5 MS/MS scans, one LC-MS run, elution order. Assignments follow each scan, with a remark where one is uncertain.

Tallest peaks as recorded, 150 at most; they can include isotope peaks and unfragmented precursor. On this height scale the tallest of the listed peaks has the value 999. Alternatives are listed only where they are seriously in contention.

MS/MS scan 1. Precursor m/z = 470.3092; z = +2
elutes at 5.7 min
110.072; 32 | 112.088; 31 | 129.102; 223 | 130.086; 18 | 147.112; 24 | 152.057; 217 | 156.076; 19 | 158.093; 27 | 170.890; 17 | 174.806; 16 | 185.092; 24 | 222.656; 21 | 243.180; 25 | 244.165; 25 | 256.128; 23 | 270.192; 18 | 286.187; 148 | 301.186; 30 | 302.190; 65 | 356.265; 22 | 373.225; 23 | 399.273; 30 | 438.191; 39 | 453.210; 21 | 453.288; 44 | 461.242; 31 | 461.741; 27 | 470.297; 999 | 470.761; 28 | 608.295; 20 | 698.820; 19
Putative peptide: unassigned

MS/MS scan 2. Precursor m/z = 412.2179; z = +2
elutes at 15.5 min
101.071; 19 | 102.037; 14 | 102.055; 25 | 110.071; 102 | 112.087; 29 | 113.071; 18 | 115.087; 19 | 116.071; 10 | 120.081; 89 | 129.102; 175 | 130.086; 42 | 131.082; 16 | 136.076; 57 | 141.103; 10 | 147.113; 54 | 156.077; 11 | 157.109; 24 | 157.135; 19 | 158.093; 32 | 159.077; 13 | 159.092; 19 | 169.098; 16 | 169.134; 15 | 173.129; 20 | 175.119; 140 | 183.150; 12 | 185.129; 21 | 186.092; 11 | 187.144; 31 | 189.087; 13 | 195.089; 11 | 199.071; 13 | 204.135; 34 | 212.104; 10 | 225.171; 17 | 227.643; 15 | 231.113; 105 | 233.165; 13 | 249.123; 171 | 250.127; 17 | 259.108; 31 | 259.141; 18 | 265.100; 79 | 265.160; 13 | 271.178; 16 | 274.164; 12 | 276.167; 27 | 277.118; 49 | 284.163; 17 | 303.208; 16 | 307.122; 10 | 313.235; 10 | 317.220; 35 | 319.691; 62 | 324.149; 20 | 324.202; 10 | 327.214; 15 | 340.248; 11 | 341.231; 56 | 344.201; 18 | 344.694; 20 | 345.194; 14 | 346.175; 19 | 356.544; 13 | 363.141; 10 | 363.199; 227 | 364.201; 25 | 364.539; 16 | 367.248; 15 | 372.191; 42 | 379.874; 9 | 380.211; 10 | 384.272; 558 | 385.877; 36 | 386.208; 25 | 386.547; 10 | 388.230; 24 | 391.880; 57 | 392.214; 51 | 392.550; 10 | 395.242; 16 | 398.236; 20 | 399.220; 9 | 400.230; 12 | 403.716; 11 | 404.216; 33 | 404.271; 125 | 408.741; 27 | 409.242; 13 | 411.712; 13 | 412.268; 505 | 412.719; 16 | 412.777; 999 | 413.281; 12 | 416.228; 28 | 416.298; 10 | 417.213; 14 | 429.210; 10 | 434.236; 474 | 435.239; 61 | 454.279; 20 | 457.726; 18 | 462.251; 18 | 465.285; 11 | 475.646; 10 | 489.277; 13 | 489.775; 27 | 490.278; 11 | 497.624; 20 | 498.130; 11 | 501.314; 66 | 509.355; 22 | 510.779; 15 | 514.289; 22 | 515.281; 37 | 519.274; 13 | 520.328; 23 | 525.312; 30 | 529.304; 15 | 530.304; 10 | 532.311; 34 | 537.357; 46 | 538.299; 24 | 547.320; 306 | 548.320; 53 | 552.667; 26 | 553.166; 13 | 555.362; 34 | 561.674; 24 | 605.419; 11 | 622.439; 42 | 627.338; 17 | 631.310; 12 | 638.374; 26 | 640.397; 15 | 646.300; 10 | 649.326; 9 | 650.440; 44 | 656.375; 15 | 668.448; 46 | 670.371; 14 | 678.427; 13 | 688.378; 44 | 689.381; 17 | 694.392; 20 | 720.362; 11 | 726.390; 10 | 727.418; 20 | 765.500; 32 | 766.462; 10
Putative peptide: EFLASTR
Match confidence: 98%
Elemental formula: C36H58N10O12
Calculated mass: 822.4236 Da
Precursor mass error: -2.8 ppm
Protein match: oxoglutarate dehydrogenase (succinyl-transferring) (Amuc_1693, B2UM67)
Residues: 779-785
Annotation: a1 102.055, Imm-R-NH3 112.087, Imm-F 120.081, y1-H2O 157.109, y1-NH3 158.093, y1 175.119, a2 249.123, a2 iso1 250.127, b2-H2O 259.108, y2-NH3 259.141, y5-H2O++ 265.160, y5++ 274.164, y2 276.167, b2 277.118, y3-NH3 346.175, y3 363.199, y3 iso1 364.201, b3-H2O 372.191, y4-H2O 416.228, y4-NH3 417.213, y4 434.236, y4 iso1 435.239, y5-H2O 529.304, y5-H2O iso1 530.304, y5 547.320, y5 iso1 548.320, b6-H2O 631.310, y6 694.392

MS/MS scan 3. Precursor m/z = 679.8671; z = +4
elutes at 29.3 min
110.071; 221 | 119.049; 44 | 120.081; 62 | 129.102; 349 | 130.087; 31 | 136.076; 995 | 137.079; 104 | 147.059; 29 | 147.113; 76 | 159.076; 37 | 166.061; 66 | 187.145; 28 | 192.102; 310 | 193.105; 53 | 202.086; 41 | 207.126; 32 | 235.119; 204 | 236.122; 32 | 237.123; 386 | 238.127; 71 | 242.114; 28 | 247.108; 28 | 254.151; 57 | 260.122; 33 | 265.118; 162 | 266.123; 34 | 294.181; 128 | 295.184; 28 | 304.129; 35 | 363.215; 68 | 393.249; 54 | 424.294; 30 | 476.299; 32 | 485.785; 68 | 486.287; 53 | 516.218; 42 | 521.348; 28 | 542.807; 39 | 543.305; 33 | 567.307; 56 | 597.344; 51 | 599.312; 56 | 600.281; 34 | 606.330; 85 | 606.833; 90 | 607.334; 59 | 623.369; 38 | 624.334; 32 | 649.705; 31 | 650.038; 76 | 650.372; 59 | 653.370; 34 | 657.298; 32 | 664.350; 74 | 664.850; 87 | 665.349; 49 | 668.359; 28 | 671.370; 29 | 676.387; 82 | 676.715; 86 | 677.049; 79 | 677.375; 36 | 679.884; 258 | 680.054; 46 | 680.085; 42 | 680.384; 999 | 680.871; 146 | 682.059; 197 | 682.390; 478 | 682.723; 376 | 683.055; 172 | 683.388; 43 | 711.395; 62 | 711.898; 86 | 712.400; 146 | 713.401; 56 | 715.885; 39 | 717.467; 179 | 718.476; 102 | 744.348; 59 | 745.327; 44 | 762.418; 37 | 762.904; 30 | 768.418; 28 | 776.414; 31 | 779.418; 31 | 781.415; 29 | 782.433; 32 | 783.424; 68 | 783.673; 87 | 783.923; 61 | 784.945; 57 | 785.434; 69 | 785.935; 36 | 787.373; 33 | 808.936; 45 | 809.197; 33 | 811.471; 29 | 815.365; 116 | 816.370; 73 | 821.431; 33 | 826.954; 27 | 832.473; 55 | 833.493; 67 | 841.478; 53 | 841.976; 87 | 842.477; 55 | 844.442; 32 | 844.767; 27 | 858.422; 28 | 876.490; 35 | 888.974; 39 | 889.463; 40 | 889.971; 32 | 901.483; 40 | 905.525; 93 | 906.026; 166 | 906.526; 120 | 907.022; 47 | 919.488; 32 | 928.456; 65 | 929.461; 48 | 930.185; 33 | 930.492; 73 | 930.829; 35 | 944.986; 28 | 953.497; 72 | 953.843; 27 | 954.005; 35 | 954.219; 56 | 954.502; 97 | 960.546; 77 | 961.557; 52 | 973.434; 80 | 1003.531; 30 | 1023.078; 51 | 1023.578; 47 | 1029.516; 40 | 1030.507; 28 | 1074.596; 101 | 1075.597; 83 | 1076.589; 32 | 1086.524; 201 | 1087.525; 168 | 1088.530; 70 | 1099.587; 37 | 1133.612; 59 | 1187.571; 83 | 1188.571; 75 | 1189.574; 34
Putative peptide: TGKASPGLVENLDVHVSSYGSVMKLK
Match confidence: 75%
Annotation: Imm-H 110.071, y1-H2O 129.102, y1-NH3 130.087, Imm-Y 136.076, Imm-Y iso1 137.079, y1 147.113, b2 159.076, int SPG 242.114, b7 599.312, y12++ 668.359, b8 712.400, b8 iso1 713.401, b9 811.471, b17-NH3++ 844.442, y16++ 888.974, y17++ 953.497, y17++ iso1 954.005, y10 1099.587
Probable co-eluting peptide: YTGTIASGHYAIDPHKIFPIHNGADPVKVFK (5+, m/z 679.56): b2 265.118, y2 294.181, y3 393.249, y4 521.348, y6 717.467, y10 1074.596

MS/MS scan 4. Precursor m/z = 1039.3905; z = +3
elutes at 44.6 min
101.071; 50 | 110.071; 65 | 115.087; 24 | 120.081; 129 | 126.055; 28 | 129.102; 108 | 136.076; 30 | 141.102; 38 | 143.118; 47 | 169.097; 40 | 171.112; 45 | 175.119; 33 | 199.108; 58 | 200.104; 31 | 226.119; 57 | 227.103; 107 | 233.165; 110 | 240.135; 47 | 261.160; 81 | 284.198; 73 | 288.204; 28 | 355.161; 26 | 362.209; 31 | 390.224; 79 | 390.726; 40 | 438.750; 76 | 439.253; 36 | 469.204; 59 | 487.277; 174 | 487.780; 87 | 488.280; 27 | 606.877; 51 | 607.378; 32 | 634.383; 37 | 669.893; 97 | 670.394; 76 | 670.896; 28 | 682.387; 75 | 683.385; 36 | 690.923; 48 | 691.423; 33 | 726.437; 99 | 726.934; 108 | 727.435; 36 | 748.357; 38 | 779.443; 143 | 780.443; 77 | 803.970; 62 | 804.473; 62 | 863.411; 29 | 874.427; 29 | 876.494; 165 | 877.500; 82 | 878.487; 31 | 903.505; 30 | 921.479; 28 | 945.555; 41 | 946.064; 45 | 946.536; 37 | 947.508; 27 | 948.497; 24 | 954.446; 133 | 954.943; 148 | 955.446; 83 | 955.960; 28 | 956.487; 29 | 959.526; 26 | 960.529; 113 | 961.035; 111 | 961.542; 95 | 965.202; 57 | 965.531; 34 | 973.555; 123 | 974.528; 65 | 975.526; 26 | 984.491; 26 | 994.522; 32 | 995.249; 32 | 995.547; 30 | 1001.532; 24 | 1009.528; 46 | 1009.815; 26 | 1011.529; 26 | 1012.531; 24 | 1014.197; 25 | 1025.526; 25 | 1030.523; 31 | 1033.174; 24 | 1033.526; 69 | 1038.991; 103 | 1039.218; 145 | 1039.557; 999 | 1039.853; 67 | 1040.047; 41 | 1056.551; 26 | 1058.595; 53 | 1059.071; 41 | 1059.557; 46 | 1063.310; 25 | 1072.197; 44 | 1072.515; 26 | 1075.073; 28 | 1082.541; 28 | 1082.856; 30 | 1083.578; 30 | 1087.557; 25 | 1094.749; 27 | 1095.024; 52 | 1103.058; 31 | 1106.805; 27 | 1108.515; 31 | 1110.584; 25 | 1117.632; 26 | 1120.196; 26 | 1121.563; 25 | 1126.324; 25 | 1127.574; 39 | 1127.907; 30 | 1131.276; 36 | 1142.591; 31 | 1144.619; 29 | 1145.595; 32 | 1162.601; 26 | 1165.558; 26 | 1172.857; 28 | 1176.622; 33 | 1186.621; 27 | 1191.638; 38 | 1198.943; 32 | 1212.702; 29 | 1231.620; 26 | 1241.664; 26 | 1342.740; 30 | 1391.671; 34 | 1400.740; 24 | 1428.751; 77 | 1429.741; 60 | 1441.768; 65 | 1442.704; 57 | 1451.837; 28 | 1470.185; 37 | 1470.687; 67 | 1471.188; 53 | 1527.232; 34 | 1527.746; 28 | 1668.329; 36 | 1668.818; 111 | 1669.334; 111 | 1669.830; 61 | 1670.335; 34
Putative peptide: none found

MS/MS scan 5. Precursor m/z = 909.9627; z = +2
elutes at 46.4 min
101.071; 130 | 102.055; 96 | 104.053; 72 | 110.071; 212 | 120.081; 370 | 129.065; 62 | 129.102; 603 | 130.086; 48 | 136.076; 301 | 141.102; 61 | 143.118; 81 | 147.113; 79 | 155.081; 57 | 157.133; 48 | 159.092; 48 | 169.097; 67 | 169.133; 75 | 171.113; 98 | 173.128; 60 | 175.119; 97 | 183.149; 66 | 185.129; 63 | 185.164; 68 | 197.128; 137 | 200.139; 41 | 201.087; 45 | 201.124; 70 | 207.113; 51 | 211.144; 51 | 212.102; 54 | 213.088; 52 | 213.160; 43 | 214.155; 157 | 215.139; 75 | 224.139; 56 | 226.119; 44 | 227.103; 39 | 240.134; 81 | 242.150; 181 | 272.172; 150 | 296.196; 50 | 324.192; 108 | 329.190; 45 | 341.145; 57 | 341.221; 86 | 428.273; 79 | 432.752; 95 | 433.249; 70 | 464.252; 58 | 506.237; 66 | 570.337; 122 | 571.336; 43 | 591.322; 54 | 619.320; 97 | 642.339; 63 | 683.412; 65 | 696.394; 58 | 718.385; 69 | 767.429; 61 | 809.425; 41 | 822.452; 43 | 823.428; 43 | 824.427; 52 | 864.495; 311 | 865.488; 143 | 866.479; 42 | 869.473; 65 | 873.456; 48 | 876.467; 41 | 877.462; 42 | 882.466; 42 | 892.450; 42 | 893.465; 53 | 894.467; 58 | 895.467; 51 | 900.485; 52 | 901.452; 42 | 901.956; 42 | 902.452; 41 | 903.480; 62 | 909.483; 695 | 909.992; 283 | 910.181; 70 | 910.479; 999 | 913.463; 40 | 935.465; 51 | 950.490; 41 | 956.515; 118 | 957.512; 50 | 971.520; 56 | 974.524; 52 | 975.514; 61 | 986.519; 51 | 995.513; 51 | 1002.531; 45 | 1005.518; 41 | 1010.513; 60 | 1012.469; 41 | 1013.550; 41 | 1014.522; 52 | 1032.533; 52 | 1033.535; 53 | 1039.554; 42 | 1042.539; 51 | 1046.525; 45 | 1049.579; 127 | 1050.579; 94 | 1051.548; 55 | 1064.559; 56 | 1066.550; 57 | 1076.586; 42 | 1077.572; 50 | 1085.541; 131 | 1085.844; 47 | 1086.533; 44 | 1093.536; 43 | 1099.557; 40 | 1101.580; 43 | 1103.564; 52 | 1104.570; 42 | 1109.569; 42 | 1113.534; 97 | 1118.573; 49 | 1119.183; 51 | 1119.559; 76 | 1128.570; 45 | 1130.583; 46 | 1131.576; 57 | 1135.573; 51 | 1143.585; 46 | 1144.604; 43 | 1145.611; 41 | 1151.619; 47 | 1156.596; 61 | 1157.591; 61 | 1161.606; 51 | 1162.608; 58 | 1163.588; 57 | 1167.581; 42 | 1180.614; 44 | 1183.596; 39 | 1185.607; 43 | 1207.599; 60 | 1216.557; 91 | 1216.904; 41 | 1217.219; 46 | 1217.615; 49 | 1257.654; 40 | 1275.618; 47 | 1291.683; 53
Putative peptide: not identified

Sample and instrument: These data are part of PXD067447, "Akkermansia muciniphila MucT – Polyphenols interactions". Organism: Akkermansia muciniphila ATCC BAA-835. Conditions of this sample: strain: MucT (ATCC BAA-835); material: cells; medium: basal medium; treatment: vehicle control; time: 21 h. Protease used: trypsin. Recorded with HCD fragmentation (instrument: Orbitrap Exploris 480).